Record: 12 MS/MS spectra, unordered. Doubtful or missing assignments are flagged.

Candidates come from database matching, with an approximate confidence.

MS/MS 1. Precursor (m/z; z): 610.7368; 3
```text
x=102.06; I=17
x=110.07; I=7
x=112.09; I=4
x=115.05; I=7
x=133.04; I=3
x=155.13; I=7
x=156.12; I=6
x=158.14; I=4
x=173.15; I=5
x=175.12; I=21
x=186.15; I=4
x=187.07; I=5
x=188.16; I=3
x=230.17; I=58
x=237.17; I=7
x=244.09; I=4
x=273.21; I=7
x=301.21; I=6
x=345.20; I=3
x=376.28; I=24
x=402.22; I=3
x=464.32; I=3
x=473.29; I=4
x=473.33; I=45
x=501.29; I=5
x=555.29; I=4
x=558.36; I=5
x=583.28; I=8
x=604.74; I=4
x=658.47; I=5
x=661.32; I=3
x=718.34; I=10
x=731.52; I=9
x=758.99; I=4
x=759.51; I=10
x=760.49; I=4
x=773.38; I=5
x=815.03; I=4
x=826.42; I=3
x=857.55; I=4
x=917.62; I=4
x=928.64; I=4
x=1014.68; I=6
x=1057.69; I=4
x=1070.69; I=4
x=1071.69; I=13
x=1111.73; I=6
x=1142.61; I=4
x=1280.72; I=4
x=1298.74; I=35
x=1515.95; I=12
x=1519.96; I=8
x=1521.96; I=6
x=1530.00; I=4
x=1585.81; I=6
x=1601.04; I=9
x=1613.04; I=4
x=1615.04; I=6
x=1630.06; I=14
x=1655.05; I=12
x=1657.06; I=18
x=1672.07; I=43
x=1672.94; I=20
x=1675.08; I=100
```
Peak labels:
* 230.17 = tag ion
* 175.12 = y1
* 1071.69 = y7 isotope
* 759.51 = b3
* 731.52 = a3
* 273.21 = a1
* 301.21 = b1
* 658.47 = b2
* 857.55 = y5-NH3
* 1070.69 = y7
* 112.09 = Imm-R-NH3
Call: [+229.1629]-AK[+229.1629]TPVTLK[+229.1629]QR selected as M+1 0.45; none of these 0.55

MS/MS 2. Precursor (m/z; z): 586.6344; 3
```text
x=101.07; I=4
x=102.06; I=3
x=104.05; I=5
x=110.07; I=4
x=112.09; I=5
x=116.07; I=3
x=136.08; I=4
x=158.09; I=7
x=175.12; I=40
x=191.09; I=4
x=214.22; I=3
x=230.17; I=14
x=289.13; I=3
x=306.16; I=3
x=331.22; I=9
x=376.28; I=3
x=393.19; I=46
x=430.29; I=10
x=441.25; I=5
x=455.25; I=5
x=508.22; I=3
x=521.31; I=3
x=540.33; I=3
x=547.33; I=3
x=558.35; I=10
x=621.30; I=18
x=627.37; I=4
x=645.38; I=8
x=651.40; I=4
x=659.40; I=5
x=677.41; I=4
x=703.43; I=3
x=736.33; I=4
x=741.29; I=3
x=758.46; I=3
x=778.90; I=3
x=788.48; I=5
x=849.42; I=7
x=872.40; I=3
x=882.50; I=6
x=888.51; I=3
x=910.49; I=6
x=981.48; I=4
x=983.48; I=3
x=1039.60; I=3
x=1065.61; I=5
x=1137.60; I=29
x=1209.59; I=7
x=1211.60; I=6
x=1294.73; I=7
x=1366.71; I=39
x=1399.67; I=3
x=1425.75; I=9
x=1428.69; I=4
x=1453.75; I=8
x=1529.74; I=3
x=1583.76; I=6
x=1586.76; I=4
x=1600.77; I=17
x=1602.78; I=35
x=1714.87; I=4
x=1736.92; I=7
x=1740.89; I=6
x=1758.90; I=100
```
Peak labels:
* 393.19 = y3
* 175.12 = y1
* 1137.60 = b8
* 621.30 = y5
* 230.17 = tag ion
* 558.35 = b3
* 430.29 = b2
* 331.22 = b1
* 645.38 = b4
* 158.09 = y1-NH3
* 849.42 = y7
* 112.09 = Imm-R-NH3
* 104.05 = Imm-M
* 627.37 = b4-H2O
* 736.33 = y6
* 101.07 = Imm-Q
* 508.22 = y4
* 306.16 = y2
* 289.13 = y2-NH3
* 758.46 = b5
Call: [+229.1629]-TVQSLEIDLDSMR with a sodium ion in place of a proton (+21.982 Da) (unlocalised) 0.90

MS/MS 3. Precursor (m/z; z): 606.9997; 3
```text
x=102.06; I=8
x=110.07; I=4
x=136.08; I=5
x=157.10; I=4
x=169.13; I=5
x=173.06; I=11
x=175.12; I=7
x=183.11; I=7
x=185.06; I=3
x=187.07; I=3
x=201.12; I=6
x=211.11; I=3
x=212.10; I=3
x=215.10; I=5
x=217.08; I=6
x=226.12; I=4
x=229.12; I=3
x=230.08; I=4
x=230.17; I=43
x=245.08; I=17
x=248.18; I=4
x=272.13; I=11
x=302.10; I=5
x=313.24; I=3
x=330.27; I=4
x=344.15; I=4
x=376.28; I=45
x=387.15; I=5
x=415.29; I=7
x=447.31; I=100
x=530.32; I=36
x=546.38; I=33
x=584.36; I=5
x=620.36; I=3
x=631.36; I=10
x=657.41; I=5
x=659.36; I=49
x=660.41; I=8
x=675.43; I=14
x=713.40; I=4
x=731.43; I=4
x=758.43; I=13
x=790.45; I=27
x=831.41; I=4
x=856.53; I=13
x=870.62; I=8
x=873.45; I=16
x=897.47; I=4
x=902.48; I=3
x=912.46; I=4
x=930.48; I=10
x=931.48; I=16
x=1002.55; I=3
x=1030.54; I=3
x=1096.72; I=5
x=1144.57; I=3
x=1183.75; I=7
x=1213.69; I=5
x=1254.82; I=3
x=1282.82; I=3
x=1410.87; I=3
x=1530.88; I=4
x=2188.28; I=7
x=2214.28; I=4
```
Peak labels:
* 447.31 = y2
* 659.36 = b4
* 376.28 = y1
* 230.17 = tag ion
* 530.32 = b3
* 546.38 = y3
* 790.45 = y5
* 245.08 = int(DE)
* 873.45 = b6
* 675.43 = y4
* 758.43 = b5
* 173.06 = int(GD)
* 272.13 = int(VDG)
* 631.36 = a4
* 930.48 = b7
* 102.06 = Imm-E
* 415.29 = b2
* 217.08 = int(DE-CO)
* 201.12 = int(EV-CO)
* 215.10 = int(VD)
* 302.10 = int(GDE)
* 657.41 = y4-H2O
* 387.15 = int(DGVD)
* 330.27 = a1
* 344.15 = int(DEV)
* 157.10 = int(GV)
* 912.46 = b7-H2O
* 229.12 = int(EV)
* 902.48 = a7
* 211.11 = int(EV-H2O)
* 1144.57 = b9
Call: K[+229.1629]GDEVDGVDEVAK[+229.1629] 0.98

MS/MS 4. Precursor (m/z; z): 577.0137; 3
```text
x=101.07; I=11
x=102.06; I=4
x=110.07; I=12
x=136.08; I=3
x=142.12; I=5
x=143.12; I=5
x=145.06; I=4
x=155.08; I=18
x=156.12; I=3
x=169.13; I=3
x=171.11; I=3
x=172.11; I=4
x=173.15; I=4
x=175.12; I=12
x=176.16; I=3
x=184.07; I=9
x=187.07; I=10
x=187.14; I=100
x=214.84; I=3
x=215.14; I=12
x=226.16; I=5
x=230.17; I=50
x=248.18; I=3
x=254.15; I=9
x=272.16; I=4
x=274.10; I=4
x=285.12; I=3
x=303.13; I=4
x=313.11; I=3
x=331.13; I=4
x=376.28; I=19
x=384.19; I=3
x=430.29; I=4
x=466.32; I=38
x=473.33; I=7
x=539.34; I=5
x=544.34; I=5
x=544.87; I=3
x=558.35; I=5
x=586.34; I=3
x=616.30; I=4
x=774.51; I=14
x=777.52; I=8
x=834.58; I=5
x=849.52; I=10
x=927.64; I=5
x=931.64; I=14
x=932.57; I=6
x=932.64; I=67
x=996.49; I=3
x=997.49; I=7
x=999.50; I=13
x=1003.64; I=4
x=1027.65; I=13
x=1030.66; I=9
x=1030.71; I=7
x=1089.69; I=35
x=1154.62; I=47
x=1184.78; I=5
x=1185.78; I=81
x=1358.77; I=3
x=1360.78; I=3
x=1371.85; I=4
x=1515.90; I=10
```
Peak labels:
* 187.14 = a2
* 230.17 = tag ion
* 466.32 = y4²⁺
* 376.28 = y1
* 931.64 = y4
* 215.14 = b2
* 254.15 = b3-H2O
* 1030.71 = y5
* 1184.78 = y7
* 834.58 = y3
* 102.06 = Imm-E
* 272.16 = b3
* 331.13 = int(GSGE)
* 274.10 = int(SGE)
* 996.49 = b11
Call: TIGSGEPGVPTK[+229.1629]K[+229.1629] 0.99

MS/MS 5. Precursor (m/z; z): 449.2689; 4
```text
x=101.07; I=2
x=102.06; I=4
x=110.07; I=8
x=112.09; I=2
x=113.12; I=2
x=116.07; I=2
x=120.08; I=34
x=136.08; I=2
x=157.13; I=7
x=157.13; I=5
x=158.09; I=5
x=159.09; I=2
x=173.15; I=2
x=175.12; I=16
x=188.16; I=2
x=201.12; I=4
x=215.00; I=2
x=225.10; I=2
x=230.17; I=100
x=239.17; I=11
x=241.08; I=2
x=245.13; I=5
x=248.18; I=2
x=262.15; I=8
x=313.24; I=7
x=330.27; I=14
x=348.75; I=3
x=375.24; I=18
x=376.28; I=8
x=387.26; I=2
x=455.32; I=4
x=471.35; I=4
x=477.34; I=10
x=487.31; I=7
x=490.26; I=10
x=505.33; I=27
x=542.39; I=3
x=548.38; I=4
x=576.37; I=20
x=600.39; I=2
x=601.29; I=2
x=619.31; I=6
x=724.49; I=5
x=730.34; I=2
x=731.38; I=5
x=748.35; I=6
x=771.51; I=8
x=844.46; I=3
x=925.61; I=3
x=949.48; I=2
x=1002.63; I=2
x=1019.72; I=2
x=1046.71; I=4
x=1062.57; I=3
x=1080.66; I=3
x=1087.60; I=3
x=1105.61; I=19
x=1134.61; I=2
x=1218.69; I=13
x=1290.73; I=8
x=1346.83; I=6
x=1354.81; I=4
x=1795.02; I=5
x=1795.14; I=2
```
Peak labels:
* 230.17 = tag ion
* 120.08 = Imm-F
* 505.33 = b2
* 576.37 = b3
* 1105.61 = y7
* 375.24 = y3
* 175.12 = y1
* 330.27 = a1
* 1218.69 = y8
* 490.26 = y4
* 477.34 = a2
* 262.15 = y2
* 487.31 = int(K[+229.1629]E)
* 748.35 = y6
* 619.31 = y5
* 158.09 = y1-NH3
* 245.13 = y2-NH3
* 731.38 = int(K[+229.1629]EED)
* 1046.71 = b5
* 102.06 = Imm-E
* 471.35 = int(LK[+229.1629])
* 548.38 = a3
* 201.12 = int(IS)
* 542.39 = int(ALK[+229.1629])
* 1087.60 = y7-H2O
* 112.09 = Imm-R-NH3
* 730.34 = y6-H2O
* 600.39 = int(LK[+229.1629]E)
* 601.29 = y5-H2O
Call: K[+229.1629]FALK[+229.1629]EEDISR 0.70; [+229.1629]-KFALK[+229.1629]EEDISR 0.30

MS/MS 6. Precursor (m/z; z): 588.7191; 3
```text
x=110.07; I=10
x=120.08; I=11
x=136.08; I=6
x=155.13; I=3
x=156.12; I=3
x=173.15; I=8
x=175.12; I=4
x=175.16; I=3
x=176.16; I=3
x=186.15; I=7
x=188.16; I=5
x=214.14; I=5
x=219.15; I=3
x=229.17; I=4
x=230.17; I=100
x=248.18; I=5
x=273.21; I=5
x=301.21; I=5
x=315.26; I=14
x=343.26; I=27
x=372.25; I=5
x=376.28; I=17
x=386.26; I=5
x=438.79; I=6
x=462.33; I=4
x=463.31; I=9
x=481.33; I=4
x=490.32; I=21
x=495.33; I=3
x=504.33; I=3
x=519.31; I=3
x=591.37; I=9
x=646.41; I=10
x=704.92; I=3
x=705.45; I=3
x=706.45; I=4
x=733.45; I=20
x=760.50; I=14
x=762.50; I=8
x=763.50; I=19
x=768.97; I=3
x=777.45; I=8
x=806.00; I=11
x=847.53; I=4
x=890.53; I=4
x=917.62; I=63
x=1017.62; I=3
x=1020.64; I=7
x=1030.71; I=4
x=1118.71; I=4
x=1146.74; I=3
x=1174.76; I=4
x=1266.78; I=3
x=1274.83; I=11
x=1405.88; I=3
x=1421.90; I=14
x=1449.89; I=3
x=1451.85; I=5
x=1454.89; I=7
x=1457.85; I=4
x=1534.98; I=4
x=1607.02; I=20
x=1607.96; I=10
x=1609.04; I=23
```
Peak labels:
* 230.17 = tag ion
* 917.62 = y4
* 343.26 = b1
* 490.32 = b2
* 733.45 = b5
* 376.28 = y1
* 315.26 = a1
* 120.08 = Imm-F
* 646.41 = b4
* 463.31 = y2
* 1174.76 = y7
* 1030.71 = y5
* 462.33 = a2
* 706.45 = a5 isotope
* 705.45 = a5
Call: [+229.1629]-LFVGSIPK[+229.1629]SK[+229.1629] selected as M+1 0.99

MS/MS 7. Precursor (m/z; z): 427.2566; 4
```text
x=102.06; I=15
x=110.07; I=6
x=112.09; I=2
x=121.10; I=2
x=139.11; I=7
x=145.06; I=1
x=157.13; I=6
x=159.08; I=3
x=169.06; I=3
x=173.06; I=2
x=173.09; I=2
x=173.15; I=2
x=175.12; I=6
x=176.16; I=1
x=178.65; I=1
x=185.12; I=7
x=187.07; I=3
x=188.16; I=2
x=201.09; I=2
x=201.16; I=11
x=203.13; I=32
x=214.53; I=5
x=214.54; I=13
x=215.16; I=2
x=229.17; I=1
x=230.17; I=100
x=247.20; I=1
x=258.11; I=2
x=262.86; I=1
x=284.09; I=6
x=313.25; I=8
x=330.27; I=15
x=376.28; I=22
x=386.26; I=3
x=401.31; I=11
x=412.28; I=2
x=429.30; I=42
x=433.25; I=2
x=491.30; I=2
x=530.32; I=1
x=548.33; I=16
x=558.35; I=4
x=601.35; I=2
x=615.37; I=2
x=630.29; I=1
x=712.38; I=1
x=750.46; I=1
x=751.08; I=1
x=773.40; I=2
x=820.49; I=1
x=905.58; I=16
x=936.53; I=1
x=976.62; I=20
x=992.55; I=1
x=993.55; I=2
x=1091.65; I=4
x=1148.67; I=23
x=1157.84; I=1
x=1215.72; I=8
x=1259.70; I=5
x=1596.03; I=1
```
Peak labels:
* 230.17 = tag ion
* 429.30 = b2
* 1148.67 = y7
* 376.28 = y1
* 976.62 = y5
* 548.33 = y3
* 905.58 = y4
* 102.06 = Imm-E
* 330.27 = a1
* 401.31 = a2
* 1215.72 = b8
* 1259.70 = y8-H2O
* 558.35 = b3
* 1091.65 = y6
* 187.07 = int(EG)
* 169.06 = int(EG-H2O)
* 159.08 = int(EG-CO)
* 173.06 = int(GD)
* 491.30 = y2
* 201.09 = int(AE)
* 601.35 = int(GDAK[+229.1629])
* 412.28 = b2-NH3
* 258.11 = int(AEG)
* 173.09 = int(AE-CO)
* 215.16 = b2²⁺
* 615.37 = b4
* 145.06 = int(GD-CO)
* 712.38 = b5-H2O
* 530.32 = y3-H2O
Call: K[+229.1629]AEGDAK[+229.1629]GDK[+229.1629] 0.65; [+229.1629]-KAEGDAK[+229.1629]GDK[+229.1629] 0.35

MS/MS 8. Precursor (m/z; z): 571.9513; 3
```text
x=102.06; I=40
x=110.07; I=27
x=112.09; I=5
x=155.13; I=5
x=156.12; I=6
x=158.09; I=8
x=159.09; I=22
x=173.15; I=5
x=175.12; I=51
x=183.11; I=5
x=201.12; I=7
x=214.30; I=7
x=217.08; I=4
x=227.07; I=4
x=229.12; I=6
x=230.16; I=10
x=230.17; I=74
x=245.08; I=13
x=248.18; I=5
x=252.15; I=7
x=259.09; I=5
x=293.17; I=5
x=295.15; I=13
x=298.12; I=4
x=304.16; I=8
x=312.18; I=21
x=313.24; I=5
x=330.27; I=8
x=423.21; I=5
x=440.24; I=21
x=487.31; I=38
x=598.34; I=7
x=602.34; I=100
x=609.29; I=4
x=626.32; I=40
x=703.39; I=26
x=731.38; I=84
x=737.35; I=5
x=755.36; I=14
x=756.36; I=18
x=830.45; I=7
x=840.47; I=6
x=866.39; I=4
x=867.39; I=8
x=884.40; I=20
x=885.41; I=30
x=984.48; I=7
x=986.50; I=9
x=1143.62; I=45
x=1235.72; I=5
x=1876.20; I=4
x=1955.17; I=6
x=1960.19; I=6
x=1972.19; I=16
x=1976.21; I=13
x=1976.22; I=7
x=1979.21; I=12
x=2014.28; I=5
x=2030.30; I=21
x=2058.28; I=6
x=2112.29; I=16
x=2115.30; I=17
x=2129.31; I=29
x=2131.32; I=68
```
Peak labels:
* 602.34 = b3
* 731.38 = b4
* 230.17 = tag ion
* 175.12 = y1
* 626.32 = y4
* 102.06 = Imm-E
* 487.31 = b2
* 110.07 = Imm-H
* 703.39 = a4
* 159.09 = Imm-W
* 440.24 = y3
* 312.18 = y2
* 884.40 = y6
* 755.36 = y5
* 245.08 = int(ED)
* 295.15 = y2-NH3
* 158.09 = y1-NH3
* 330.27 = a1
* 201.12 = int(EV-CO)
* 830.45 = b5
* 229.12 = int(EV)
* 423.21 = y3-NH3
* 112.09 = Imm-R-NH3
* 737.35 = y5-H2O
* 259.09 = int(EE)
* 609.29 = y4-NH3
* 866.39 = y6-H2O
* 217.08 = int(ED-CO)
* 227.07 = int(ED-H2O)
Call: K[+229.1629]EDEVEEWQHR 0.98

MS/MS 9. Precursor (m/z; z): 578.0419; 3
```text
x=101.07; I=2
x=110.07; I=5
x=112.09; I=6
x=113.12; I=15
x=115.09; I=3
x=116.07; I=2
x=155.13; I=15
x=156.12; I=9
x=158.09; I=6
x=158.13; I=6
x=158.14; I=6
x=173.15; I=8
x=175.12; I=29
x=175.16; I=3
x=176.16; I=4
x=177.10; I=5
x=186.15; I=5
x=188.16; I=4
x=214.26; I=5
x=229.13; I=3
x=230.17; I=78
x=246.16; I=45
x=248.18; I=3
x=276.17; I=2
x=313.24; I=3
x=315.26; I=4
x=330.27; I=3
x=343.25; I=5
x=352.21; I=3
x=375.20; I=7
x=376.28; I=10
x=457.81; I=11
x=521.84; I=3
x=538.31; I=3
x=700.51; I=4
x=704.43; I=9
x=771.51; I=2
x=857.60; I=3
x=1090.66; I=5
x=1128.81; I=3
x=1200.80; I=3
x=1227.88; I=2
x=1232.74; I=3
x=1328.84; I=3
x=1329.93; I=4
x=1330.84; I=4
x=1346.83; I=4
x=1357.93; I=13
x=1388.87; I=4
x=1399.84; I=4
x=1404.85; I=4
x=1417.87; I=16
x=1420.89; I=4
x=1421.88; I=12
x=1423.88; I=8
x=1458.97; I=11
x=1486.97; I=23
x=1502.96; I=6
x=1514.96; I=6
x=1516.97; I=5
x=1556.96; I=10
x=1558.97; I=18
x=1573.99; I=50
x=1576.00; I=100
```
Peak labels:
* 230.17 = tag ion
* 246.16 = y2
* 175.12 = y1
* 375.20 = y3
* 112.09 = Imm-R-NH3
* 158.09 = y1-NH3
* 343.25 = b1
* 315.26 = a1
* 1388.87 = y8
* 700.51 = b2
* 1128.81 = b4
* 229.13 = y2-NH3
* 1227.88 = b5
Call: [+229.1629]-LK[+229.1629]AK[+229.1629]VEEAR selected as M+1 0.99

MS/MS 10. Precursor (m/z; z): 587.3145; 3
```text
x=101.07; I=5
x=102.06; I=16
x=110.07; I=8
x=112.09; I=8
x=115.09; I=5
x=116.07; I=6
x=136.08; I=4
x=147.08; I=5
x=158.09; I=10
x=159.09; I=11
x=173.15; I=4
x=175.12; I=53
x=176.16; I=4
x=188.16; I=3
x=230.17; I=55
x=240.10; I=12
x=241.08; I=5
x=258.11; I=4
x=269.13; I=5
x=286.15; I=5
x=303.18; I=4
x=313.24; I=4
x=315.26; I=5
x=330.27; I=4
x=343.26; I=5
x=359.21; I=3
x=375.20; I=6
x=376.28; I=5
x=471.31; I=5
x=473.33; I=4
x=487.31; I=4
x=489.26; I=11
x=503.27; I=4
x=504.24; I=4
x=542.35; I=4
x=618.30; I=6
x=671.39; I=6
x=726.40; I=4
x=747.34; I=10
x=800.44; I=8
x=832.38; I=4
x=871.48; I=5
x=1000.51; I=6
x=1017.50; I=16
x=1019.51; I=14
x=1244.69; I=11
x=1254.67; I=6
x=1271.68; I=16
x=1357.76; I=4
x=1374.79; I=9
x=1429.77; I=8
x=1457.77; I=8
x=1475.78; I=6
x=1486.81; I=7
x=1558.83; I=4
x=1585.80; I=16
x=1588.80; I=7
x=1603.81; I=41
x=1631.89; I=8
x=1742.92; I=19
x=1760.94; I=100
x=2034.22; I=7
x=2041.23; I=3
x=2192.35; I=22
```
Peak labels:
* 230.17 = tag ion
* 175.12 = y1
* 1271.68 = b8
* 102.06 = a1
* 240.10 = b2-H2O
* 159.09 = Imm-W
* 489.26 = y3
* 747.34 = y5
* 158.09 = y1-NH3
* 112.09 = Imm-R-NH3
* 1457.77 = b9
* 1429.77 = a9
* 618.30 = y4
* 241.08 = b2-NH3
* 101.07 = Imm-Q
* 286.15 = y2-NH3
* 258.11 = b2
* 303.18 = y2
* 726.40 = b4-H2O
Call: EQEK[+229.1629]LREEWQR 0.99

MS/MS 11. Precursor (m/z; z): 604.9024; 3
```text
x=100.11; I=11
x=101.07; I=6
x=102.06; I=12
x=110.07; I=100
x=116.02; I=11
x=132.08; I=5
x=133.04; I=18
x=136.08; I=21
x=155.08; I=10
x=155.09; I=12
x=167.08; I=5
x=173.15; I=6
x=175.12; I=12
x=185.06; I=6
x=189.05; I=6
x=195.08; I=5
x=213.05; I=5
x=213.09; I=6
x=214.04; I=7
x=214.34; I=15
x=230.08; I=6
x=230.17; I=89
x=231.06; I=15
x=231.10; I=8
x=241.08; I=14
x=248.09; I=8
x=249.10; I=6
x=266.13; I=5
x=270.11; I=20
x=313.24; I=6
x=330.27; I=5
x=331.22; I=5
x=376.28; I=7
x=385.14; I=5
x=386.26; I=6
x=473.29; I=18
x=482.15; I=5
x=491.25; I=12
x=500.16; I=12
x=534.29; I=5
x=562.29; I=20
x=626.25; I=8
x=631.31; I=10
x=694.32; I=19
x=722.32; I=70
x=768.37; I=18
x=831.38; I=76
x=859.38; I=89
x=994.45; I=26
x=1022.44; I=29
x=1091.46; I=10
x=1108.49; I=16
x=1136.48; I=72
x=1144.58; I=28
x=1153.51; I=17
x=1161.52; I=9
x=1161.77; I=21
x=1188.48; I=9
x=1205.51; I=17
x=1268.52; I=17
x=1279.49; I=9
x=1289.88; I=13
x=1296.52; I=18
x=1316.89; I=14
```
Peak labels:
* 110.07 = Imm-H
* 230.17 = tag ion
* 859.38 = b5
* 831.38 = a5
* 1136.48 = b7
* 722.32 = b4
* 1022.44 = b6
* 994.45 = a6
* 136.08 = Imm-Y
* 562.29 = b3
* 270.11 = int(PGD)
* 694.32 = a4
* 133.04 = Imm-C(cam)
* 1296.52 = b8
* 1268.52 = a8
* 1108.49 = a7
* 231.06 = y2-NH3
* 491.25 = b2
* 500.16 = y5-NH3
* 155.08 = int(PG)
* 1279.49 = b8-NH3
* 248.09 = y2
* 230.08 = y2-H2O
* 534.29 = a3
* 331.22 = b1
Call: [+229.1629]-TC[+57.0215]AC[+57.0215]HYNC[+57.0215]PGDND 0.99

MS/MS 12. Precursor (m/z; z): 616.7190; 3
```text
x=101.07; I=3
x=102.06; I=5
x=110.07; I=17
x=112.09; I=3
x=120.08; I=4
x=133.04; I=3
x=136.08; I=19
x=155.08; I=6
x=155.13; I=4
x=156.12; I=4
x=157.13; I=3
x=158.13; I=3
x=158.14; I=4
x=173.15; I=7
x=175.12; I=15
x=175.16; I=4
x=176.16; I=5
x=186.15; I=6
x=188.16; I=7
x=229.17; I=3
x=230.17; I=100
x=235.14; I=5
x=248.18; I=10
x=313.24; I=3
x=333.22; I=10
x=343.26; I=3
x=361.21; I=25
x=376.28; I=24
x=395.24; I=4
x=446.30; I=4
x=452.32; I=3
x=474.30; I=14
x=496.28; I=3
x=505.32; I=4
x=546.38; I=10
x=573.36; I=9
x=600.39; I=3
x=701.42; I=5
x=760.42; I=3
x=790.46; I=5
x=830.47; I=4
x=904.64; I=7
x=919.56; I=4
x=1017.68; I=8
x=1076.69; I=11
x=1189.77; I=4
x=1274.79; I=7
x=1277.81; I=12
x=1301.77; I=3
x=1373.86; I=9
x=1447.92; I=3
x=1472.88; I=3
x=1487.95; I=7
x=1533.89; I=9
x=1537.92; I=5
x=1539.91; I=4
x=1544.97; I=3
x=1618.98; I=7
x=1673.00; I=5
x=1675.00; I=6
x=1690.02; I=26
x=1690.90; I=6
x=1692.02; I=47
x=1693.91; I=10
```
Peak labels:
* 230.17 = tag ion
* 361.21 = b1
* 376.28 = y1
* 474.30 = b2
* 333.22 = a1
* 546.38 = y3
* 1373.86 = y8
* 573.36 = b3
* 1017.68 = y5
* 1274.79 = y7
* 102.06 = Imm-E
* 701.42 = b4
* 446.30 = a2
* 830.47 = b5
* 101.07 = Imm-Q
* 452.32 = y4²⁺
* 1301.77 = b7
Call: [+229.1629]-MIVQENK[+229.1629]GLK[+229.1629] selected as M+1 0.99

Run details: Sample species: Homo sapiens. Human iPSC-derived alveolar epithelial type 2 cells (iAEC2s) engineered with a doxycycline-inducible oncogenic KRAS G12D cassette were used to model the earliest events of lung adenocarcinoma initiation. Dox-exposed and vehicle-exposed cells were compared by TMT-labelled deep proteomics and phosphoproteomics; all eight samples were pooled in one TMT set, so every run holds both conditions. Proteolysis: trypsin. What were the spectra measured on? Q Exactive HF-X. The peak lists were processed by MaxQuant, which moves fragments of known charge to their 1+ m/z.